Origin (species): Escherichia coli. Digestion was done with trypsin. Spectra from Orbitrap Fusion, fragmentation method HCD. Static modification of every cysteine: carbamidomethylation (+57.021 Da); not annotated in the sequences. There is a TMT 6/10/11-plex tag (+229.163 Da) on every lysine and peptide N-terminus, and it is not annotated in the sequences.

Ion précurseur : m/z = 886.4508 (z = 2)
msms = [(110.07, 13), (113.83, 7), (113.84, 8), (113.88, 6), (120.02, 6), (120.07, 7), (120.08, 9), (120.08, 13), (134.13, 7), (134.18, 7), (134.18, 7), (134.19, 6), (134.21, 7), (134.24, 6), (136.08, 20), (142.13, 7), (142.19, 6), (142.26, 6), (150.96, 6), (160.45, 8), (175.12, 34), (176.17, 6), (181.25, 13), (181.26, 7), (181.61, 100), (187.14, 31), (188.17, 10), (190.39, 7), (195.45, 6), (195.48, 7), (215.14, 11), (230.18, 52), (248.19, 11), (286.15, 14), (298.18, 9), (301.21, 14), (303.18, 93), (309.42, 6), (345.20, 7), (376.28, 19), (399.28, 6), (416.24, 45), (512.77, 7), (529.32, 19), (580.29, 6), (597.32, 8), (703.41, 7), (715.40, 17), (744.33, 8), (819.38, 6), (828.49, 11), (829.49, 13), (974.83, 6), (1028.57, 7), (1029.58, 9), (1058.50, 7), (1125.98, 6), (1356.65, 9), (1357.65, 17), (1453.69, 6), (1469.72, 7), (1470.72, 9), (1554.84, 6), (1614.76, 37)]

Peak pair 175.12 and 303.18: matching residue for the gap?
A gap of 128.06 fits glutamine (Q), residue mass 128.06.

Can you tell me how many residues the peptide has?
12 residues in total.

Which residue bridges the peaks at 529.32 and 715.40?
Gap: 186.08 | Match: tryptophan (W) | Residue mass: 186.08

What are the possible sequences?
ADLWLAEYYDQR (prob. 0.99)

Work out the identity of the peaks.
Y immonium	136.08
y(1)	175.12
y(2)-NH3	286.15
b(1)	301.21
y(2)	303.18
b(2)	416.24
b(3)	529.32
b(4)	715.40
y(5)	744.33
b(5)	828.49
b(7)	1028.57
b(7) iso1	1029.58
y(10)	1356.65
y(11)-H2O	1453.69
b(10)	1469.72
b(10) iso1	1470.72

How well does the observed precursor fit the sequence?
Theoretical m/z = 886.4463, thus error = +5.1 ppm.

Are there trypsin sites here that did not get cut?
There are none.

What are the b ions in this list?
b1, b2, b3, b4, b5, b7 and b10.

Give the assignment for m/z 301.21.
At m/z 301.21: b(1), corresponding to the first residue (A), charge 1+.